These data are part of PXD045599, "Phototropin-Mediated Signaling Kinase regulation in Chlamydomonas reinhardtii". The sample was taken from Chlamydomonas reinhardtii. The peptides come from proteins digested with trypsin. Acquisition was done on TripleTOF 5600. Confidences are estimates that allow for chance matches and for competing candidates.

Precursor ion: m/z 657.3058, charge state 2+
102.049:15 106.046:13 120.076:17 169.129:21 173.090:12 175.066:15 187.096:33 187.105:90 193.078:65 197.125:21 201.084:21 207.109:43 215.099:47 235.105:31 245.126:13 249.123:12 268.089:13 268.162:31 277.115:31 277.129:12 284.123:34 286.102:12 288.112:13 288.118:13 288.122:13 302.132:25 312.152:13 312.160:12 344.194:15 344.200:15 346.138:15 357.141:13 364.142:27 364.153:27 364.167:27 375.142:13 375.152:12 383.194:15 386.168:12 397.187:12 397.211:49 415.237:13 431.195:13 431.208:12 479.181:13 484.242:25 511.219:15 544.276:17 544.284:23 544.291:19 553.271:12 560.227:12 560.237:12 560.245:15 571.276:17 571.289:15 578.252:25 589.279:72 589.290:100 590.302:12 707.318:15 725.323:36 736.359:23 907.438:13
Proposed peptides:
  DVSFEFPVAESS - 0.90
Theoretical neutral mass: 1312.5823 Da
Error: +11.2 ppm
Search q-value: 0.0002
Protein match: 40S ribosomal protein S7 (CHLRE_12g498900v5, A8JGI9)
Residues: 183-194
Species: Chlamydomonas reinhardtii
Measured neutral mass: 1312.597 Da
Marked peaks: 187.105 a2 | 193.078 y2 | 215.099 b2 | 268.162 int PVA | 284.123 b3-H2O | 288.118 int AES | 302.132 b3 | 344.194 int FPV | 375.152 y4-H2O | 431.195 b4-H2O | 511.219 int SFEF | 560.237 b5-H2O | 571.276 y6-H2O | 578.252 b5 | 589.279 y6 | 725.323 b6 | 736.359 y7